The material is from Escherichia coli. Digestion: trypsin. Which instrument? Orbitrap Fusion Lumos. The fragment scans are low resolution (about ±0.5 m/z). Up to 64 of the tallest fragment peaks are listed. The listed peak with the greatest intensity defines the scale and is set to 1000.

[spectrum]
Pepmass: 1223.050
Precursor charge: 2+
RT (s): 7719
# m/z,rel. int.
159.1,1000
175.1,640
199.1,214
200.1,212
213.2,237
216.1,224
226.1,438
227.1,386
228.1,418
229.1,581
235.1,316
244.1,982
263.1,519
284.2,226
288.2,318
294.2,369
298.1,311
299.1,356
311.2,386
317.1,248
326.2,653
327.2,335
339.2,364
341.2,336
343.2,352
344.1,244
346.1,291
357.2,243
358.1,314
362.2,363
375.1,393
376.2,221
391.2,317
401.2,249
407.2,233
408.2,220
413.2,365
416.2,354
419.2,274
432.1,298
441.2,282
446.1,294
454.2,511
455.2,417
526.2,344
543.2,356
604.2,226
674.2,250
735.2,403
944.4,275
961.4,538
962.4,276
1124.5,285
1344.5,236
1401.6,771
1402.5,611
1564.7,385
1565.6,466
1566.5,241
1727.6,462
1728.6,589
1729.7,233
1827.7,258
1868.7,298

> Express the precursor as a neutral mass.
First m/z − 1.00728, then × 2: 2444.085 Da.

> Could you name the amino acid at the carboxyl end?
Arginine, R.

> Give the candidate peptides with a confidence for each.
ENIDFVYYGGYYPEMGQMLR
Estimated confidence: 0.99

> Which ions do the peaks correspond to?
175.1,y1
216.1,a2
226.1,b2-H2O
244.1,b2
288.2,y2
339.2,b3-H2O
357.2,b3
401.2,y3-H2O
419.2,y3
454.2,b4-H2O
604.2,y5
735.2,y6
944.4,y8-NH3
961.4,y8
962.4,y8+i
1124.5,y9
1344.5,y11
1401.6,y12
1402.5,y12+i
1564.7,y13
1565.6,y13+i
1727.6,y14
1728.6,y14+i

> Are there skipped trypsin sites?
It has none.